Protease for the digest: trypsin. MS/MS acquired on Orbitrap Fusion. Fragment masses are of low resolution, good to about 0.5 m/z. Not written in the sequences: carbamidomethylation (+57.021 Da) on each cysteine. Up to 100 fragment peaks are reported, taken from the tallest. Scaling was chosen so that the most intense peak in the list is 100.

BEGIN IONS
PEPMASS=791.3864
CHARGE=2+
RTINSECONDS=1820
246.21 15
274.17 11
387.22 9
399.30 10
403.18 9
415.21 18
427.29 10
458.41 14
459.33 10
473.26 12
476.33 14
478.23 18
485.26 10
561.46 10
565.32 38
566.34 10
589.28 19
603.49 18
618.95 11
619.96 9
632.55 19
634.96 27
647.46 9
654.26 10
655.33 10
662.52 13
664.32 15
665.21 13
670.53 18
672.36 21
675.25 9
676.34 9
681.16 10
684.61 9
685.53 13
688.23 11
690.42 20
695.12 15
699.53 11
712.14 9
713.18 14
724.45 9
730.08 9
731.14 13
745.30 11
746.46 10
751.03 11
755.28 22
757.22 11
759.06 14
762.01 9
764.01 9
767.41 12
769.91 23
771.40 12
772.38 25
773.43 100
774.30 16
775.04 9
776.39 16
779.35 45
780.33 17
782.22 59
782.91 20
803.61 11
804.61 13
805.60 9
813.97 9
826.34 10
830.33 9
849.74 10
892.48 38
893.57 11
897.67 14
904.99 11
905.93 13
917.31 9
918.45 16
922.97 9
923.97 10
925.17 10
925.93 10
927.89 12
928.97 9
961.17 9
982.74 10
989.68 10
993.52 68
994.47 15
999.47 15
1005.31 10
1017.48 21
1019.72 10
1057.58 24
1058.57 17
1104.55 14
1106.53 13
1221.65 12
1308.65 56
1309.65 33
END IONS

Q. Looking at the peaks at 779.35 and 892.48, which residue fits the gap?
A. The residue mass of leucine or isoleucine (L/I) is 113.08, which matches the gap of 113.13.

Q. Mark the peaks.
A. 478.23 is y4; 565.32 is y5; 664.32 is y6; 779.35 is y7; 892.48 is y8; 993.52 is y9; 1106.53 is y10; 1221.65 is y11; 1308.65 is y12; 274.17 is b2; 476.33 is b4; 589.28 is b5; 690.42 is b6; 918.45 is b8; 1017.48 is b9; 1104.55 is b10; 672.36 is b6-H2O; 999.47 is b9-H2O; 246.21 is a2; 782.22 is precursor-H2O^2+; 566.34 is y5 13C; 780.33 is y7 13C; 893.57 is y8 13C; 994.47 is y9 13C; 1309.65 is y12 13C

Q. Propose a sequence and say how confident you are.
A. CISDLTLDVSTTEK
How sure: confident
Next best: none in contention

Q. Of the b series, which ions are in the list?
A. b2, b4, b5, b6, b8, b9 and b10.

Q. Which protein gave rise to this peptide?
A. Integrin alpha-1 (ITGA1, F6SHD8), residues 842 to 855; it is shared, with other genes numbering 1.

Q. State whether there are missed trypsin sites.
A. Missed sites: 0.

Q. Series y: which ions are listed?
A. y4, y5, y6, y7, y8, y9, y10, y11 and y12.